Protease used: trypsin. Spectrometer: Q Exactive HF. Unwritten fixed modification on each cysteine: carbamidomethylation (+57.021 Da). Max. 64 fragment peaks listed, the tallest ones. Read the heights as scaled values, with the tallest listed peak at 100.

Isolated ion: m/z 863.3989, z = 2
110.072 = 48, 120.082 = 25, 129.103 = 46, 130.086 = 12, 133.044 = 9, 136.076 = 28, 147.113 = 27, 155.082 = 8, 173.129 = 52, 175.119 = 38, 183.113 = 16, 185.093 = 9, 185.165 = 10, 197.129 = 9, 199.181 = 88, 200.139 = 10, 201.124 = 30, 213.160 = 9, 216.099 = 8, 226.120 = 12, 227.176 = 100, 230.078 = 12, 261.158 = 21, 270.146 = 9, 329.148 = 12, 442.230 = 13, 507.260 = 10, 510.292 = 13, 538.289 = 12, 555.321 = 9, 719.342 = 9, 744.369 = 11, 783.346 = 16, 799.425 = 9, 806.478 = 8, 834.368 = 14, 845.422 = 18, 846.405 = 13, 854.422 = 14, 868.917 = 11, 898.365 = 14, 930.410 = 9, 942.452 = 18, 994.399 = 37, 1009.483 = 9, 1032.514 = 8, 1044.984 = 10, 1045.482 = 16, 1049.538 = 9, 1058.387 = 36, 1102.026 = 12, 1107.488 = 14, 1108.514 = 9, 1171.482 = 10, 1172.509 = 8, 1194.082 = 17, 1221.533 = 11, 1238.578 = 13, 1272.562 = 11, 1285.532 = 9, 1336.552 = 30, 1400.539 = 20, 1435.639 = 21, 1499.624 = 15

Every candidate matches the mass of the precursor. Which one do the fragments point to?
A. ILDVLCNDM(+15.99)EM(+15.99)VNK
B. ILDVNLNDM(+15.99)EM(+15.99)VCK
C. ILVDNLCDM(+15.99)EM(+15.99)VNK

Final answer: C, ILVDNLCDM(+15.99)EM(+15.99)VNK. The b and y ions that match come to 8 for A, 7 for B and 12 for C.

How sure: 99%
What each peak is: 129.103 -> y1-H2O, 130.086 -> y1-NH3, 133.044 -> C(cam) immonium, 147.113 -> y1, 199.181 -> a2, 227.176 -> b2, 261.158 -> y2, 329.148 -> int VDN, 442.230 -> int LVDN, 507.260 -> y4, 538.289 -> b5-NH3, 555.321 -> b5, 719.342 -> y6-CH4SO, 783.346 -> y6, 834.368 -> y7-CH4SO, 898.365 -> y7, 994.399 -> y8-CH4SO, 1058.387 -> y8, 1107.488 -> y9-CH4SO, 1171.482 -> y9, 1221.533 -> y10-CH4SO, 1285.532 -> y10, 1336.552 -> y11-CH4SO, 1400.539 -> y11, 1499.624 -> y12